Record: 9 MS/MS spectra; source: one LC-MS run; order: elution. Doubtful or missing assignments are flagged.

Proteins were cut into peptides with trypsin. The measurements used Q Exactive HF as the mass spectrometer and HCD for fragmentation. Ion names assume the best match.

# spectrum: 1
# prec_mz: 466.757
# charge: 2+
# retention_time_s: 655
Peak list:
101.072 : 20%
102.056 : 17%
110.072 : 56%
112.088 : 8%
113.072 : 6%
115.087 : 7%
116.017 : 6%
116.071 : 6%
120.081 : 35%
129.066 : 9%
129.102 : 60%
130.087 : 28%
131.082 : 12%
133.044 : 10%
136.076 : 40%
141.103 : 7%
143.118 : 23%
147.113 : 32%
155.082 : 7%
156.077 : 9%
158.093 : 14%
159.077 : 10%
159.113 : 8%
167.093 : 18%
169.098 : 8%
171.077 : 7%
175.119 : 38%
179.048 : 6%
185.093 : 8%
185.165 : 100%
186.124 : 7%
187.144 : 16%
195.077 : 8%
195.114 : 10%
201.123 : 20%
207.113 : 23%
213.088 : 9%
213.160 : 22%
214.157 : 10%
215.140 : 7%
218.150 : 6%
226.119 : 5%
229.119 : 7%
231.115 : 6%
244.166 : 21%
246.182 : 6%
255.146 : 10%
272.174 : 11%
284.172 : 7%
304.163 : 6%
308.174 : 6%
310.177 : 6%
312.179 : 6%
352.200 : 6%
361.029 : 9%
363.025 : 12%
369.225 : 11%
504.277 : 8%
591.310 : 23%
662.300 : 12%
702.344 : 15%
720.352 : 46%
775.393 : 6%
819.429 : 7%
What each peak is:
y1: 147.113
y2: 246.182
y6: 504.277
y7: 591.310
y8: 720.352
y9: 819.429
b2: 213.160
y1-H2O: 129.102
y1-NH3: 130.087
y8-H2O: 702.344
a2: 185.165
imm. E: 102.056
Rank 1: LVESGGGSVK
Conf.: likely, 75%

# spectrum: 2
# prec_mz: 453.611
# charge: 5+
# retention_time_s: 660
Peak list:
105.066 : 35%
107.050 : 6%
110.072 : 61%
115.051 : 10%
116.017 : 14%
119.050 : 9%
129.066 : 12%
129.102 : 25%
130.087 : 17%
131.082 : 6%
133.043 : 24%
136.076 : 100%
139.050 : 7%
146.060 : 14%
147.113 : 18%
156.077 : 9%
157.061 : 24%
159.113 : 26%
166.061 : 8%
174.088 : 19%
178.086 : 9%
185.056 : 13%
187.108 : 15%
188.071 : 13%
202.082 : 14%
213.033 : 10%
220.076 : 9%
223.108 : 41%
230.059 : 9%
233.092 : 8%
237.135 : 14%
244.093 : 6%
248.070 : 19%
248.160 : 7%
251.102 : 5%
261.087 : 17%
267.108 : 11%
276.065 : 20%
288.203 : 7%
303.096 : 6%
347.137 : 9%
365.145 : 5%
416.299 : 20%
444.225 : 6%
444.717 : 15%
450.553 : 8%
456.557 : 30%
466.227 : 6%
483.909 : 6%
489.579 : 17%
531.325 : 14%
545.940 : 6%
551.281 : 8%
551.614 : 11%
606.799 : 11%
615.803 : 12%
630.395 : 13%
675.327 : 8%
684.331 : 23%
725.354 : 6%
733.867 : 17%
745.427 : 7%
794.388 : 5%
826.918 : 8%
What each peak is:
y1: 147.113
y2: 248.160
y6: 794.388
y7 2+: 466.227
y9 2+: 551.281
y10 2+: 615.803
y11 2+: 684.331
y11 3+: 456.557
y12 2+: 733.867
y12 3+: 489.579
y14 2+: 826.918
y14 3+: 551.614
b2: 202.082
b3: 365.145
y1-H2O: 129.102
y1-NH3: 130.087
y10-H2O 2+: 606.799
y11-H2O 2+: 675.327
y12-NH3 2+: 725.354
b2-NH3: 185.056
b3-H2O: 347.137
a2: 174.088
internal SV-CO: 159.113
internal SV: 187.108
internal SC(cam)-CO: 220.076
internal SY-CO: 223.108
internal SC(cam)-H2O: 230.059
internal SY-H2O: 233.092
internal VH: 237.135
internal SC(cam): 248.070
internal SY: 251.102
internal HE: 267.108
imm. H: 110.072
imm. C(cam): 133.043
imm. Y: 136.076
Rank 1: NSYSC(cam)SVVHEGLHNHH(cam)TTK
Conf.: long shot, 35%
Other candidates: NSYSC(cam)SVVHEGLHNH(cam)HTTK (long shot, 35%)
Too few site-determining ions to place the modification firmly.

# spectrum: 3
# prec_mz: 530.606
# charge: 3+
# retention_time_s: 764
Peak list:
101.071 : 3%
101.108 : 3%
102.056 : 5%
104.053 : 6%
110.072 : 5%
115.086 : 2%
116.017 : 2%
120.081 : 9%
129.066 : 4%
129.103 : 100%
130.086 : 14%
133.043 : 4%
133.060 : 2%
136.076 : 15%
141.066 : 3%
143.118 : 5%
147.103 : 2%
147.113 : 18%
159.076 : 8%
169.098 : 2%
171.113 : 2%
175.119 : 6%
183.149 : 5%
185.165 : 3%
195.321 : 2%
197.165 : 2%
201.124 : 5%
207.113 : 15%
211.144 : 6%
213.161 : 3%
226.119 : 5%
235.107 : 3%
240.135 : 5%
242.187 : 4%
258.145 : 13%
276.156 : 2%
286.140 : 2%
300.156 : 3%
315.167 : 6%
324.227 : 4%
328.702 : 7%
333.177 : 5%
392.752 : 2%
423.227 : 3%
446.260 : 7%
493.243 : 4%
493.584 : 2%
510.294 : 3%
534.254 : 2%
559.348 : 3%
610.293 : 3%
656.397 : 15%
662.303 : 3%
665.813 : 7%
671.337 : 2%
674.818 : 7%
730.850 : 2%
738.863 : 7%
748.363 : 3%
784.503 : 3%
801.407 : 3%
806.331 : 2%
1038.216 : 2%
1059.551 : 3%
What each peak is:
y1: 147.113
y2: 333.177
y3: 446.260
y4: 559.348
y5: 656.397
y5 2+: 328.702
y6: 784.503
y6 2+: 392.752
y8: 1059.551
y9 2+: 610.293
y10 2+: 674.818
y11 2+: 738.863
b2: 242.187
b6: 806.331
y1-H2O: 129.103
y1-NH3: 130.086
y2-H2O: 315.167
y10-H2O 2+: 665.813
internal PLL: 324.227
internal PLLE(cam): 510.294
imm. K: 101.108
imm. E: 102.056
imm. C(cam): 133.043
Rank 1: LKEC(cam)C(cam)DKPLLE(cam)K
Conf.: likely, 75%

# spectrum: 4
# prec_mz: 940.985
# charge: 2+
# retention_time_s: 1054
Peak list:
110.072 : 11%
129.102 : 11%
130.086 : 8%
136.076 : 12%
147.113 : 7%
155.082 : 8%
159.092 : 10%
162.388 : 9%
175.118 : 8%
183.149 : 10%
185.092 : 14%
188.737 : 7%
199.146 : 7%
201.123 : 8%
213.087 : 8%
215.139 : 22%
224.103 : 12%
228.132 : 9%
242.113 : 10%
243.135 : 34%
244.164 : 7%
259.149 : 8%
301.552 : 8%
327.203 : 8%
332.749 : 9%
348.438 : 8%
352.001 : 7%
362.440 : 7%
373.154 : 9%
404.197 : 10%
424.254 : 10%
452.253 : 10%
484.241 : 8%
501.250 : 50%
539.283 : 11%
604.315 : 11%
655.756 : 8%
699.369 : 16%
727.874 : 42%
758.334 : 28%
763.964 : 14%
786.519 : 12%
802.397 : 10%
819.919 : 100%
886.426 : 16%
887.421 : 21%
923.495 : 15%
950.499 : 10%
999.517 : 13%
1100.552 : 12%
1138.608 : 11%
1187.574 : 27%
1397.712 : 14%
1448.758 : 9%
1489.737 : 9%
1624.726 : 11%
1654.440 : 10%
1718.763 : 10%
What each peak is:
y1: 147.113
y3: 404.197
y4: 501.250
y6: 758.334
y7: 886.426
y8: 999.517
y9: 1100.552
y10: 1187.574
y12: 1397.712
y12 2+: 699.369
y13 2+: 727.874
y15 2+: 819.919
b2: 243.135
b5: 484.241
y1-H2O: 129.102
y1-NH3: 130.086
a2: 215.139
internal GP: 155.082
internal PS: 185.092
internal IS: 201.123
internal PSG-H2O: 224.103
internal PSG: 242.113
internal PSGPI: 452.253
internal PSGPIS: 539.283
Rank 1: LEPSGPISTIKPC(cam)PPC(cam)K
Conf.: likely, 75%

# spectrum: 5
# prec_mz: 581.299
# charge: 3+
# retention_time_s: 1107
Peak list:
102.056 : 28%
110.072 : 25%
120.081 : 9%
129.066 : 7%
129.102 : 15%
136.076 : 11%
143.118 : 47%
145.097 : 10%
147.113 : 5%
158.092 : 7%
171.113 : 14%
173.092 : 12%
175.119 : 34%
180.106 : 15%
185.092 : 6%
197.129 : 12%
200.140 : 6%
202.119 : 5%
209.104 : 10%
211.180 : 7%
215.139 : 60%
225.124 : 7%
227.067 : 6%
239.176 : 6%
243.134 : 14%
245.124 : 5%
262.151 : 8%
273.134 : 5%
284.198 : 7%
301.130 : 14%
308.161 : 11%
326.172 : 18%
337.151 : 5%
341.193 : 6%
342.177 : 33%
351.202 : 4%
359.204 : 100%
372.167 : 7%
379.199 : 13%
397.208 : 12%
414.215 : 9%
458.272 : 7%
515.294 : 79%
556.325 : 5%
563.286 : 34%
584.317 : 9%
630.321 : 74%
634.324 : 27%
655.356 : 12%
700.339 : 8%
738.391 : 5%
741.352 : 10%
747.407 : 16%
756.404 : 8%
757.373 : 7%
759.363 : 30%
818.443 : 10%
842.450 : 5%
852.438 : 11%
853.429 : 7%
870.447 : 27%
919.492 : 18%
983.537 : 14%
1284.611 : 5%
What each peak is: none
Rank 1: no peptide assigned

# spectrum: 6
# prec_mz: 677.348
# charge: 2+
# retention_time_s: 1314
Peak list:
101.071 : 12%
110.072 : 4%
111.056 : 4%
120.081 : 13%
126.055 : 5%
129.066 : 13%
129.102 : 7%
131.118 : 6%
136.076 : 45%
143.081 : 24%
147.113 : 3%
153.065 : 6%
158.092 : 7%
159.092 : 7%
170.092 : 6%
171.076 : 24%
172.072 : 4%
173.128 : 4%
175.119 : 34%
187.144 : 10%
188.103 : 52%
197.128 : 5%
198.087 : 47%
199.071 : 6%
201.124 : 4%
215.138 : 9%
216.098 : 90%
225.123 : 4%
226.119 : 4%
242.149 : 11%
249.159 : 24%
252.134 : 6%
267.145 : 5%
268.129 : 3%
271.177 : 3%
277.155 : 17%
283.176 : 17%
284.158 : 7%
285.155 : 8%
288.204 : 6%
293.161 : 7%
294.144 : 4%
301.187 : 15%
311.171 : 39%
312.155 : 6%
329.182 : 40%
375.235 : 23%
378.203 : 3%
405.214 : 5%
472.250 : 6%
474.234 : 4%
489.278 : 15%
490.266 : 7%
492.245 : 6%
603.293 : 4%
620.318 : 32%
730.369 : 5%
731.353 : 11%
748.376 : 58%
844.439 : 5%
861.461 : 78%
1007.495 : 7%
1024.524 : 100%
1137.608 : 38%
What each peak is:
y1: 175.119
y7: 861.461
y8: 1024.524
y9: 1137.608
b2: 216.098
b3: 329.182
b4: 492.245
y1-NH3: 158.092
y7-NH3: 844.439
y8-NH3: 1007.495
b2-H2O: 198.087
b2-NH3: 199.071
b3-H2O: 311.171
b3-NH3: 312.155
b4-H2O: 474.234
a2: 188.103
a3: 301.187
internal TL-CO: 187.144
internal TL-H2O: 197.128
internal TL: 215.138
internal PQ: 226.119
internal LY-CO: 249.159
internal LY: 277.155
internal TLY: 378.203
imm. Q: 101.071
imm. Y: 136.076
Rank 1: NTLYPQM(ox)SKVR with an M+1 precursor
Conf.: toss-up, 45%

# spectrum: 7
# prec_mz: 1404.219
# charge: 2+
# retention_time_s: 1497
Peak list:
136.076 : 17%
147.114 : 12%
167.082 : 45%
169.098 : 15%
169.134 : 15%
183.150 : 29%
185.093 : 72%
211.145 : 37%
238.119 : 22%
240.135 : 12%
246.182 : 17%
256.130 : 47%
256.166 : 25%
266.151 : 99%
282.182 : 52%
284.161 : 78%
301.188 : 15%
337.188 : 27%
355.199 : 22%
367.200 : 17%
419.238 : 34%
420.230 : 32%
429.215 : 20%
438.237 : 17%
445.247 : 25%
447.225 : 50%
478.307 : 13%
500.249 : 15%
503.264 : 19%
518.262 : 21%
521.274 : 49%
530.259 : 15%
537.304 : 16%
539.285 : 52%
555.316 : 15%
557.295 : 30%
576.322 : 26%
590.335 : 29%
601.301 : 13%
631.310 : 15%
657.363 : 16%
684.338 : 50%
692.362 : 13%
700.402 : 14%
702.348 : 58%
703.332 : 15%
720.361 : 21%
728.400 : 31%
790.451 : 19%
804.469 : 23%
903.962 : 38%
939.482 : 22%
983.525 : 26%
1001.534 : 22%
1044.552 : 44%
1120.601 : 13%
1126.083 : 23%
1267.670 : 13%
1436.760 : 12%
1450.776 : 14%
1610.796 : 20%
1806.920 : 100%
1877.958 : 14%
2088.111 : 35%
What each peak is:
y1: 147.114
y2: 246.182
y5: 576.322
y7: 790.451
y11: 1120.601
y15: 1436.760
y16: 1610.796
y18: 1806.920
y18 2+: 903.962
y19: 1877.958
y19 2+: 939.482
y21: 2088.111
y21 2+: 1044.552
y22 2+: 1126.083
y25 2+: 1267.670
b6: 557.295
b7: 720.361
b10: 1001.534
b2-H2O: 185.093
b3-H2O: 256.130
b6-H2O: 539.285
b7-H2O: 702.348
b10-H2O: 983.525
a7: 692.362
internal AP: 169.098
internal PL-CO: 183.150
internal PL: 211.145
internal PSV-H2O: 266.151
internal PLA: 282.182
internal PSV: 284.161
internal APSV: 355.199
internal YPLA: 445.247
internal PSVY: 447.225
internal PLAPV: 478.307
internal PSVYPL: 657.363
imm. Y: 136.076
Rank 1: TTAPSVYPLAPVC(pam)GGTTGSSVTLGC(cam)LVK
Conf.: toss-up, 40%

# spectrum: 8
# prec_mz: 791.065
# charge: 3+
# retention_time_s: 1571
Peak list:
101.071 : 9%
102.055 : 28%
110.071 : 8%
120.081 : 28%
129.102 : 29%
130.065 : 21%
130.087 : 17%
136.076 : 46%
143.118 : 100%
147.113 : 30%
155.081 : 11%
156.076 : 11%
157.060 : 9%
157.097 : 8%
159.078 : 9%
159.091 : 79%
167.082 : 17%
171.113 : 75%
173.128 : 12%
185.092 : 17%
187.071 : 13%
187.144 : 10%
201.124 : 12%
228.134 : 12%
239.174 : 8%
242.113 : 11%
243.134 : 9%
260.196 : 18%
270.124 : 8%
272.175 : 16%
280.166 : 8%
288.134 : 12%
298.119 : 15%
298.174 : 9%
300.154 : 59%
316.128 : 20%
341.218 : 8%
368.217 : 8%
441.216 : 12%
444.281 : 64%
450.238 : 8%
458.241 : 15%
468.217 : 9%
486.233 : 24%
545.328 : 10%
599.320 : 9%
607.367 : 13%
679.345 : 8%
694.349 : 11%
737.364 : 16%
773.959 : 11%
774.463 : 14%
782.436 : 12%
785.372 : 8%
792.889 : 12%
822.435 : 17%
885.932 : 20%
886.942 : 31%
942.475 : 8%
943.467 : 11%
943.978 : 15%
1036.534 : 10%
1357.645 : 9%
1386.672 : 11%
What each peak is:
y1: 147.113
y2: 260.196
y16 2+: 886.942
y17 2+: 943.467
y18 2+: 1036.534
b2: 171.113
b3: 300.154
b4: 486.233
b5: 599.320
y1-H2O: 129.102
y1-NH3: 130.087
y4-NH3 2+: 201.124
b4-H2O: 468.217
a2: 143.118
a4: 458.241
internal SA: 159.078
internal LE: 243.134
internal EW-CO: 288.134
internal EW-H2O: 298.119
internal EW: 316.128
imm. E: 102.055
imm. Y: 136.076
imm. W: 159.091
Rank 1: GLEWLVVIW(diox)SDGSTTYNSALK
Conf.: long shot, 35%

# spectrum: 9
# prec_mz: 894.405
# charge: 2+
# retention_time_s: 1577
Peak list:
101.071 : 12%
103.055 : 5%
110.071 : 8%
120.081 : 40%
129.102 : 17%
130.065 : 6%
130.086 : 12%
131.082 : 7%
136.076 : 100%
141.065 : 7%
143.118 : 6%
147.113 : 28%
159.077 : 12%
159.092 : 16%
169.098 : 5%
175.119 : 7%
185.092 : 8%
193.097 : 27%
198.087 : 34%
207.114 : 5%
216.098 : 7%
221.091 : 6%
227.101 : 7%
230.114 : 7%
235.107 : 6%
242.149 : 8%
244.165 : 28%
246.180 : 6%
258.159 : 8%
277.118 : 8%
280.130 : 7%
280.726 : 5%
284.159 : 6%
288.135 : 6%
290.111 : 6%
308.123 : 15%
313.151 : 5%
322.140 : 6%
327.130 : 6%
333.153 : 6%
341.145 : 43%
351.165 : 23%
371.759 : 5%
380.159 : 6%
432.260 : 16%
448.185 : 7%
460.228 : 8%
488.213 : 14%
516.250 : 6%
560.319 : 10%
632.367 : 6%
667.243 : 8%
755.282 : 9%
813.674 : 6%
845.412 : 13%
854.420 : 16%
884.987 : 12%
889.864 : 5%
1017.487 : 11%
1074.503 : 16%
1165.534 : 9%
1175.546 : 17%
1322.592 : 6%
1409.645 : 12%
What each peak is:
y1: 147.113
y2: 246.180
y3: 432.260
y4: 560.319
y6: 854.420
y7: 1017.487
y8: 1074.503
y9: 1175.546
y11: 1409.645
b2: 159.077
b3: 216.098
y1-H2O: 129.102
y1-NH3: 130.086
b2-H2O: 141.065
b3-H2O: 198.087
b5-H2O: 448.185
a2: 131.082
internal GY-CO: 193.097
internal SF-CO: 207.114
internal GY: 221.091
internal SF: 235.107
internal SGY-H2O: 290.111
internal SGY: 308.123
internal TGY: 322.140
imm. Q: 101.071
imm. F: 120.081
imm. Y: 136.076
imm. W: 159.092
Rank 1: ASGYSFTGYYMQWVK
Conf.: likely, 75%